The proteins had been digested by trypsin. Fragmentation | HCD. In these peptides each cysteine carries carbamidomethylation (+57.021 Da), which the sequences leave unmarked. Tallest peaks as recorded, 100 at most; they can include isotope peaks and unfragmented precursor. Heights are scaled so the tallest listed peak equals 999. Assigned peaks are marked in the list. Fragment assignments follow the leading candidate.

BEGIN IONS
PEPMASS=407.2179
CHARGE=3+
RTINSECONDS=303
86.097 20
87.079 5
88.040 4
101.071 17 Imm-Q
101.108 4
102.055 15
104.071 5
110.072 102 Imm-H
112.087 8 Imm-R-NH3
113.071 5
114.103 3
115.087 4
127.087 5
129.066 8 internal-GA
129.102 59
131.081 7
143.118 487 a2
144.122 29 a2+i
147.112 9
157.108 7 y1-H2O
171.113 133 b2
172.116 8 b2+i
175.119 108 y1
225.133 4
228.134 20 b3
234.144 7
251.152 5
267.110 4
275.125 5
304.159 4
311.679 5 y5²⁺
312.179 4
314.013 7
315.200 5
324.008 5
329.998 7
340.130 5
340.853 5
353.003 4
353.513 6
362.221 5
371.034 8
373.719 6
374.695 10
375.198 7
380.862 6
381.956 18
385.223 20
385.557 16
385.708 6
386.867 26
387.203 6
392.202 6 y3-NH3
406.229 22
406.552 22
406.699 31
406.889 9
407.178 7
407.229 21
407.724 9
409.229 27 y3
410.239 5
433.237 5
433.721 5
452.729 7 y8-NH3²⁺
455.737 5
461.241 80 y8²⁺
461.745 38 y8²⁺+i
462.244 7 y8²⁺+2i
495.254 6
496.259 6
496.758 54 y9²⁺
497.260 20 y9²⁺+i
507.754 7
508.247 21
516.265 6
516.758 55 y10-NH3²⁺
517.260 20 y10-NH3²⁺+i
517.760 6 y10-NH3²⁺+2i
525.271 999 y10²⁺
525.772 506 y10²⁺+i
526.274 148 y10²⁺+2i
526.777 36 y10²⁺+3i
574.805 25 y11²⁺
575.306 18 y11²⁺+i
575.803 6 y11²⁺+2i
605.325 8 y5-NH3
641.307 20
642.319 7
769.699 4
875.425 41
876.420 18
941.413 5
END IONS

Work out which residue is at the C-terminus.
Arginine, written R.

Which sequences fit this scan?
AVGAGNQGRPHR (99%)

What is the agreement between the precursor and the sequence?
The theoretical m/z is 407.2183, which gives an error of -0.9 ppm.

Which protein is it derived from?
Zinc finger and BTB domain-containing protein 38 (ZBTB38, Q8NAP3), residues 992 to 1003.

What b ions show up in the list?
b2 and b3.

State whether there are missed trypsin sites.
No.